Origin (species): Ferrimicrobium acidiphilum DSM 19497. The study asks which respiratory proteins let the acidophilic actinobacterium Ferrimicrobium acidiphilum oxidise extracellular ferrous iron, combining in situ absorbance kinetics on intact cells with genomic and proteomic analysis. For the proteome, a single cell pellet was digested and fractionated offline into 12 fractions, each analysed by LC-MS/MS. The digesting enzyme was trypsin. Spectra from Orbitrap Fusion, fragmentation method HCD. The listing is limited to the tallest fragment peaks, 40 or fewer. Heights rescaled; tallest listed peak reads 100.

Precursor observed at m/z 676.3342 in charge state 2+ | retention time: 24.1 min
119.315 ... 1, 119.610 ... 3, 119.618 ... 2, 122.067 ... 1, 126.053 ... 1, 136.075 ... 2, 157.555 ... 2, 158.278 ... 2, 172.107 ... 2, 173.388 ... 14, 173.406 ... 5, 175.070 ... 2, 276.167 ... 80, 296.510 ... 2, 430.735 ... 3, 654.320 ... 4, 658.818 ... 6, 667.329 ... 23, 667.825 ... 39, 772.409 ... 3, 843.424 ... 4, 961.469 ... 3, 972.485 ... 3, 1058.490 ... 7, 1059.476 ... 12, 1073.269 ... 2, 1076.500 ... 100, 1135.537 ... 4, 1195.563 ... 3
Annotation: {"b9": 1076.50, "y2": 276.17, "precursor-NH3++": 667.83, "precursor-H2O++": 667.33, "b9-NH3": 1059.48, "b9-H2O": 1058.49, "y9-NH3": 1135.54, "y7-NH3": 843.42, "y6-NH3": 772.41, "b8": 961.47, "y7++": 430.74, "y8-NH3": 972.49, "a2": 172.11, "immonium Y": 136.08}
ID: QAYEALREDTR, probability 90%
Mods: none
Elemental formula: C56H90N18O21
Theoretical neutral mass: 1350.6528 Da
Precursor mass error: +0.8 ppm
Explained intensity: 85%
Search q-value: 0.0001
Protein: Cell wall synthesis protein Wag31 (FEAC_18950, A0A0D8FTG4)
Organism: Ferrimicrobium acidiphilum
Residues the ladder does not order: Q1-E4, A5-E8, T10-R11